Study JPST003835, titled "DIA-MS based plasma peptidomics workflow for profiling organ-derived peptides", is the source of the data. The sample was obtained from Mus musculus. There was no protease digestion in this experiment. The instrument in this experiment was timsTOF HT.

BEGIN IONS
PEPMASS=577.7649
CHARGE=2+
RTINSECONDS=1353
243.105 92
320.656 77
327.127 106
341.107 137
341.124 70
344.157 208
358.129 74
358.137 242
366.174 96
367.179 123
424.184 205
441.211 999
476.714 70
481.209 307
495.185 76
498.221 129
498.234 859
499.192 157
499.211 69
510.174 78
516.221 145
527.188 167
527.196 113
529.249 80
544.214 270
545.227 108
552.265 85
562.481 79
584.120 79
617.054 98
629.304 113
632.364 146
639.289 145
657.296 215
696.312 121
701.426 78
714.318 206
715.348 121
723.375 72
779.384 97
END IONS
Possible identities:
1. QNDWIGPPNN, firm, 99%
Precursor error: +0.0 ppm
Intensity explained: 68%
Residues the ladder does not order: Q1-N2, P8-N10
Fragment ions: 344.157: y3, 441.211: y4, 498.234: y5, 243.105: b2, 358.137: b3, 544.214: b4, 657.296: b5, 714.318: b6, 327.127: y3-17, 424.184: y4-17, 481.209: y5-17, 341.107: b3-17, 527.188: b4-17, 639.289: b5-18, 696.312: b6-18, 516.221: a4, 629.304: a5